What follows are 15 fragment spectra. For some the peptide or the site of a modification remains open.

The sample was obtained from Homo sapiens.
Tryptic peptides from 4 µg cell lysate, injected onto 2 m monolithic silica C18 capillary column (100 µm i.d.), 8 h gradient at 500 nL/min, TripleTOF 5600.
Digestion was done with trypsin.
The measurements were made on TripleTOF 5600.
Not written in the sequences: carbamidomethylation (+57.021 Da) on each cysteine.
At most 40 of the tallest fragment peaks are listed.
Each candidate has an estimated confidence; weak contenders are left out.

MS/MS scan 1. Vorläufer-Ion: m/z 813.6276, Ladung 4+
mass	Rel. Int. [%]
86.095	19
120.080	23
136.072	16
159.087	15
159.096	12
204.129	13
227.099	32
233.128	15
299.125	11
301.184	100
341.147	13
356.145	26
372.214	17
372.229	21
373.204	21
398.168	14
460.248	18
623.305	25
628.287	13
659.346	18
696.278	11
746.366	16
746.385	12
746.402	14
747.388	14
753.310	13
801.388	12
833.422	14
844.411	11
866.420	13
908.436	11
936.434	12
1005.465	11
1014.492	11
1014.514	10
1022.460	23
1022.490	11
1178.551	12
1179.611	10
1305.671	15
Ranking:
1) NSSAQAFLGPENPEEPYLDGINYNCVAPGK (0.60)
Ion assignments:
86.095,imm L/I
120.080,imm F
301.184,y3
341.147,int(PEN)
356.145,int(PEE)
372.229,y4
398.168,int(GPEN)
801.388,b8-H2O
908.436,y8
1005.465,y9-NH3
1022.460,y9

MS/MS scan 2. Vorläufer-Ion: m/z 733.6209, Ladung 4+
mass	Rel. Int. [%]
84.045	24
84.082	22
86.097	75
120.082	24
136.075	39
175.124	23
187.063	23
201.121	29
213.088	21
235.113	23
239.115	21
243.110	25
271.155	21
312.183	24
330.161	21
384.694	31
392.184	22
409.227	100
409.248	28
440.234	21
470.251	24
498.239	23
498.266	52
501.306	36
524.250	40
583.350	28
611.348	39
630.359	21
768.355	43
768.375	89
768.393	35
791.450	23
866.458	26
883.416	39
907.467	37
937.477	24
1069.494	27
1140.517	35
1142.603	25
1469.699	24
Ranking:
1) LPDTALPTLQNGAAVTDLAWDPFDPHR (0.90)
Ion assignments:
84.045,imm Q-NH3
86.097,imm L/I
120.082,imm F
175.124,y1
213.088,int(PD)
243.110,int(QN)
312.183,y2
384.694,y6 2+
409.227,y3
498.266,b5
524.250,y4
583.350,a6
611.348,b6
768.375,y6
791.450,b8-H2O
883.416,y7
1069.494,y8
1140.517,y9
1469.699,y12

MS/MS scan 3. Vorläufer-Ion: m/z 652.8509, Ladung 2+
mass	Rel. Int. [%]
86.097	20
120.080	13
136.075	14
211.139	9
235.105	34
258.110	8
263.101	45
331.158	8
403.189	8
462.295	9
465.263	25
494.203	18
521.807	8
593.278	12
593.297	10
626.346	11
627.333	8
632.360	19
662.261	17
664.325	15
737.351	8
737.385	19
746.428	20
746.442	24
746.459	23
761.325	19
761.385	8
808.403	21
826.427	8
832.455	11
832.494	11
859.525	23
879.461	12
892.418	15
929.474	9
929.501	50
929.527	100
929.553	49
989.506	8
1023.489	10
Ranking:
1) DFLPSLWASIR (0.90)
Ion assignments:
86.097,imm L/I
120.080,imm F
235.105,a2
263.101,b2
465.263,y8 2+
521.807,y9 2+
632.360,y5
832.455,y7
929.527,y8

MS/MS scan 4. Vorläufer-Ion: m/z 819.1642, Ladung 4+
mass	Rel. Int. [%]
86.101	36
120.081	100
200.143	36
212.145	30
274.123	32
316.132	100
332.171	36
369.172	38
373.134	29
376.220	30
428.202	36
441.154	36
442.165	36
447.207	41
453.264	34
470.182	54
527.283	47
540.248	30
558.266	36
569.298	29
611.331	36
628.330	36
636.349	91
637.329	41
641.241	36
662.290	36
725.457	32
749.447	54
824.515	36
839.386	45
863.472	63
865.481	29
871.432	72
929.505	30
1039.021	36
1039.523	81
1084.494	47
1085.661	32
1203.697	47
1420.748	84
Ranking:
1) NEFGNVYLFLPSMMPIGCVQLNLPNLHR (0.90)
Ion assignments:
120.081,imm F
316.132,int(PSM)
376.220,int(VYL)
636.349,y5
749.447,y6
863.472,y7
1039.021,y18 2+
1039.523,y18 2+ M+1
1084.494,b9
1203.697,y10
1420.748,y12

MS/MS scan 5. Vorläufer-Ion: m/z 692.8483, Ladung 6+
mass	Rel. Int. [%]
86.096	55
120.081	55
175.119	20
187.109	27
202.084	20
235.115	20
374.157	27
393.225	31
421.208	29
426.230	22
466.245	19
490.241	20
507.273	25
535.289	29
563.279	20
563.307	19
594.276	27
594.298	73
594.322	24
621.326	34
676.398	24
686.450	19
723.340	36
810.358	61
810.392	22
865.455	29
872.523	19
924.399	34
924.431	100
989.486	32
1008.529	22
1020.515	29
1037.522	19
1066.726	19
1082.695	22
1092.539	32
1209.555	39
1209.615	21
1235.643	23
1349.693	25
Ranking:
1) AALPSHVVTMLDNFPTNLHPMSQLSAAVTALNSESNFAR (0.60)
Ion assignments:
86.096,imm L/I
120.081,imm F
175.119,y1
393.225,y3
466.245,int(TNLH)
490.241,y4-NH3
507.273,y4
594.298,y5
723.340,y6
924.431,y8
1235.643,b12
1349.693,b13

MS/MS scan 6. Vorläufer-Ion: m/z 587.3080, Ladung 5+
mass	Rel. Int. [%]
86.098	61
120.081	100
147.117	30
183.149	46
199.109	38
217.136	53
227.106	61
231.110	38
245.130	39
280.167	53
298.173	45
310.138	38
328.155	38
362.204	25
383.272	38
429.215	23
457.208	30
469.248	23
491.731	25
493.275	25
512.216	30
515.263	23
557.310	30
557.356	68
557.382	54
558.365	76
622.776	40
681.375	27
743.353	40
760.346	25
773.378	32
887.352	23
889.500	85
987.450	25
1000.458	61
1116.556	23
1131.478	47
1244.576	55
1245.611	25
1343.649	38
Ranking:
1) IMLSFHEEQEVLPETFLANFPSLIK (0.90)
Ion assignments:
86.098,imm L/I
120.081,imm F
217.136,a2
245.130,b2
298.173,int(PSL)
362.204,int(TFL)
493.275,y9-NH3 2+
557.356,y5
622.776,b10 2+
681.375,y12-H2O 2+
889.500,y8
987.450,b8
1244.576,b10
1343.649,b11

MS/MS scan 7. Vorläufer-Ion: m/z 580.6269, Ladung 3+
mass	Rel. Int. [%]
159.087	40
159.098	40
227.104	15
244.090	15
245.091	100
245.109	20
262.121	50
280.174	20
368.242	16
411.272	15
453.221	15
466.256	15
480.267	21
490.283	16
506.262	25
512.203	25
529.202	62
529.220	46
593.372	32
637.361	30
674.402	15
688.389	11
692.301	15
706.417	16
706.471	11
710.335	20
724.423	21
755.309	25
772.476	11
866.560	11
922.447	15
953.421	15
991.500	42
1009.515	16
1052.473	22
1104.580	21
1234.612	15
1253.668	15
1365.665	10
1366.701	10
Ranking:
1) GADPGMPEPTVLSLLWG (0.90)
Ion assignments:
244.090,b3
262.121,y2
529.202,b6
637.361,int(PEPTVL)
755.309,b8
953.421,b10
1052.473,b11
1365.665,b14

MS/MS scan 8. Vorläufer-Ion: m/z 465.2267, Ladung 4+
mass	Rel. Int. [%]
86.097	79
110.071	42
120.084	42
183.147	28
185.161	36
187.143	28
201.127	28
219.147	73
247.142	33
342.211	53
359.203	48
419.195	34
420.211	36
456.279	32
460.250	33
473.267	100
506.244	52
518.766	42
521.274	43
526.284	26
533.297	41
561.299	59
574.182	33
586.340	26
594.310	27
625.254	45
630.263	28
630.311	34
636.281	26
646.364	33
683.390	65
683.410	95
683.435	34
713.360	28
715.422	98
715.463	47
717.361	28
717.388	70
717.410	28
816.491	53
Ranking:
1) AAHTEDINACTLTTSPR (0.90)
Ion assignments:
86.097,imm L/I
110.071,imm H
359.203,y3
460.250,y4
561.299,y5
625.254,b6

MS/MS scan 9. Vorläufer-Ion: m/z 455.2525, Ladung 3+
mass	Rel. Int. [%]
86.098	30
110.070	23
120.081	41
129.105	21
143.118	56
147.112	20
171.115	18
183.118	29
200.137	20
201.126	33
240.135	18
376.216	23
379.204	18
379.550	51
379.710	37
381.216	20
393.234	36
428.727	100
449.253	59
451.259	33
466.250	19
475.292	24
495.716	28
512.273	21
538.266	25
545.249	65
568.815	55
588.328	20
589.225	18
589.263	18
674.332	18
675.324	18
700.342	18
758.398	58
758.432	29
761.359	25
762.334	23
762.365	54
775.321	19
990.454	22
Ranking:
1) QVLQHPWVTQK (0.99)
Ion assignments:
86.098,imm L/I
110.070,imm H
147.112,y1
200.137,a2
376.216,y3
379.710,y6 2+
449.253,p-H2O 3+
451.259,b4-H2O
475.292,y4
512.273,y8 2+
568.815,y9 2+
588.328,b5-H2O
758.432,y6

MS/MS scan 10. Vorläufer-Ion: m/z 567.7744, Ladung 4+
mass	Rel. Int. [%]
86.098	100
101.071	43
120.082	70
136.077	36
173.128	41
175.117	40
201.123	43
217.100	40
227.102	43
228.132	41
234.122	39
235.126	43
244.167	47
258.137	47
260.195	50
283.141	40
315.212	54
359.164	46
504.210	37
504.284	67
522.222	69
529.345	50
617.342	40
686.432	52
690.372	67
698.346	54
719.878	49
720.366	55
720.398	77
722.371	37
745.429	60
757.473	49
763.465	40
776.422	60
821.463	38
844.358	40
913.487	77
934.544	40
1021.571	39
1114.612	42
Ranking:
1) TGEAYVQFEEPEMANQALLK (0.60)
Ion assignments:
86.098,imm L/I
101.071,imm Q
120.082,imm F
136.077,imm Y
260.195,y2
504.210,b5-H2O
522.222,b5
686.432,y6
1114.612,y10

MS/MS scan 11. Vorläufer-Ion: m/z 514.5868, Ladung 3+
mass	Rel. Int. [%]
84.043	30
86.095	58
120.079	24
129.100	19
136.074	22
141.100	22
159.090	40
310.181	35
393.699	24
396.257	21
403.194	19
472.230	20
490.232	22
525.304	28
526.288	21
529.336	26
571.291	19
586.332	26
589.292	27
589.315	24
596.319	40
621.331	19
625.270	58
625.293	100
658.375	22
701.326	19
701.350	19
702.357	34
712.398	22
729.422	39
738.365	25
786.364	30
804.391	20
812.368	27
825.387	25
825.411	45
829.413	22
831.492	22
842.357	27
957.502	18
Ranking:
1) TPGFSVQSISDFEK (0.90)
Ion assignments:
84.043,imm E-H2O
86.095,imm L/I
120.079,imm F
403.194,b4
490.232,b5
571.291,b6-H2O
589.292,b6
625.293,y5
738.365,y6
786.364,b8-H2O
804.391,b8
825.387,y7

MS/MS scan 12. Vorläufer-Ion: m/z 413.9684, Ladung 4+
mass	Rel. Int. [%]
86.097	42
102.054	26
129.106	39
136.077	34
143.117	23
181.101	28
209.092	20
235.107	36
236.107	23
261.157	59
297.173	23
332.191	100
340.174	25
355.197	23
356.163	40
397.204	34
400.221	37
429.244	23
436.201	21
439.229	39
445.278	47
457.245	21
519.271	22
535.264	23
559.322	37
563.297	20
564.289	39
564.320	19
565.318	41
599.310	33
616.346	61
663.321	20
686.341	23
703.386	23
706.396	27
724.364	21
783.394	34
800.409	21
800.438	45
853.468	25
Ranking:
1) VTAQGPGLEPSGNIANK (0.99)
Ion assignments:
86.097,imm L/I
261.157,y2
332.191,y3
400.221,b4
429.244,a5
439.229,b5-H2O
445.278,y4
457.245,b5
559.322,y5
599.310,y6-NH3
616.346,y6
686.341,y7-NH3
703.386,y7
706.396,b8-H2O
783.394,y8-NH3
800.438,y8

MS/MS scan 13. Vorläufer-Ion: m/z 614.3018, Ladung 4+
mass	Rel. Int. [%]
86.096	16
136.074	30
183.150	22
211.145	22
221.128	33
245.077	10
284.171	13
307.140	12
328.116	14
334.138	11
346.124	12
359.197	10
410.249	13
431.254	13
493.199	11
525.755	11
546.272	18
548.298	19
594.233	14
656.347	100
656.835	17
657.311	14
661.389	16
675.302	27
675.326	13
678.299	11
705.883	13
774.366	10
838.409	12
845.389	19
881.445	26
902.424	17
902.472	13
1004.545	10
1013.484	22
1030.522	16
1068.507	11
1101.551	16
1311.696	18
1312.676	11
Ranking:
1) TFDETVSTYVPLAQQVEDFHK (0.99)
Ion assignments:
86.096,imm L/I
136.074,imm Y
183.150,int(PL-CO)
211.145,int(PL)
221.128,a2
245.077,int(DE)
284.171,y2
328.116,int(DET-H2O)
346.124,int(DET)
493.199,b4
546.272,y4
594.233,b5
656.347,y11 2+
657.311,y5-H2O
675.302,y5
705.883,y12 2+
774.366,y6
881.445,y15 2+
902.424,y7
1013.484,y8-NH3
1101.551,y9

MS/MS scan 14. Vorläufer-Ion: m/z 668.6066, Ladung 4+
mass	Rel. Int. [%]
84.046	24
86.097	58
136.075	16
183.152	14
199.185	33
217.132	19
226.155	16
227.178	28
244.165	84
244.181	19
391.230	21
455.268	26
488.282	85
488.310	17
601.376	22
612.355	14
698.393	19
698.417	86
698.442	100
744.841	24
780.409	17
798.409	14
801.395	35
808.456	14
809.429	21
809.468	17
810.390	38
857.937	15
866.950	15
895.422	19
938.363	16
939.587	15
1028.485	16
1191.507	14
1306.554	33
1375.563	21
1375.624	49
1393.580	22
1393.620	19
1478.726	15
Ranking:
1) LLSDYDDWRPSLASLLQPIPFPK (0.90)
Ion assignments:
84.046,imm Q-NH3
86.097,imm L/I
136.075,imm Y
226.155,y2-H2O
227.178,b2
244.165,y2
391.230,y3
455.268,int(PIPF)
488.282,y4
601.376,y5
698.417,y6
801.395,b14-H2O 2+
809.468,y7-NH3
810.390,b14 2+
857.937,b15-H2O 2+

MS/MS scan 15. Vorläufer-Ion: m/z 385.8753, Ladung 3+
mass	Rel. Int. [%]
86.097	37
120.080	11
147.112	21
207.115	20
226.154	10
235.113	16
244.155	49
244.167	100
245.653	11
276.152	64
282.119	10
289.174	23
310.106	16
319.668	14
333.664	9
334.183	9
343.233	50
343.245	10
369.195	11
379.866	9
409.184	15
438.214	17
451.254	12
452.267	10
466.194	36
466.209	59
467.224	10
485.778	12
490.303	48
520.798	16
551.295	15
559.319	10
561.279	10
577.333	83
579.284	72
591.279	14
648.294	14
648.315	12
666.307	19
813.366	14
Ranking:
1) [-17.0265]-QQEIPSVFPK (0.55)
Ion assignments:
86.097,imm L/I
120.080,imm F
147.112,y1
226.154,y2-H2O
244.167,y2
245.653,y4 2+
289.174,y5 2+
379.866,p-H2O 3+
490.303,y4
559.319,y5-H2O
577.333,y5
579.284,b5
648.294,b6-H2O
666.307,b6